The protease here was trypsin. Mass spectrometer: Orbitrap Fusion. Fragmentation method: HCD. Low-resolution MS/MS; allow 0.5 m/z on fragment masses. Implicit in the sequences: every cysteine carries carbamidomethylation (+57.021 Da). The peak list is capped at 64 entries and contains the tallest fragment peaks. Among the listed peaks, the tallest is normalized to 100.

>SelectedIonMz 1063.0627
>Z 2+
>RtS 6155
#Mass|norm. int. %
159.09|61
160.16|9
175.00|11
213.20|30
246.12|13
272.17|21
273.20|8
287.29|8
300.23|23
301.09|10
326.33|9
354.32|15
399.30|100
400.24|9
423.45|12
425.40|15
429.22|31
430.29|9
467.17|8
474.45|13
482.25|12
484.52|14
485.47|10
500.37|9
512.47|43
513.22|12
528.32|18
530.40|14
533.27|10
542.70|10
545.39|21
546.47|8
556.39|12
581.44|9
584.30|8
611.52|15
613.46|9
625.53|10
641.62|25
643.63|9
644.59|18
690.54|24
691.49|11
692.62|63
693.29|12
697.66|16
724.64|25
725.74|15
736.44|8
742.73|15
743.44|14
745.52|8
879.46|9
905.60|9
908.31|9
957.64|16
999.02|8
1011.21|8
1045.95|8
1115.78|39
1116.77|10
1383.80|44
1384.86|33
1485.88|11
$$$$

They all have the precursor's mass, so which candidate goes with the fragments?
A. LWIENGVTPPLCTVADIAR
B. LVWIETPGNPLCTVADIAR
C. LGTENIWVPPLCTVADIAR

Choose B, LVWIETPGNPLCTVADIAR. Matched b and y ions by option: 10 for A, 16 for B and 9 for C.

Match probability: 0.99
Marked peaks: 246.12 -> y2 | 474.45 -> y4 | 545.39 -> y5 | 644.59 -> y6 | 745.52 -> y7 | 905.60 -> y8 | 1115.78 -> y10 | 1383.80 -> y13 | 692.62 -> y13++ | 213.20 -> b2 | 399.30 -> b3 | 512.47 -> b4 | 641.62 -> b5 | 742.73 -> b6 | 528.32 -> y5-NH3 | 724.64 -> b6-H2O | 484.52 -> a4 | 613.46 -> a5 | 159.09 -> immonium W | 400.24 -> b3 13C | 546.47 -> y5 13C | 725.74 -> b6-H2O 13C | 1116.77 -> y10 13C | 1384.86 -> y13 13C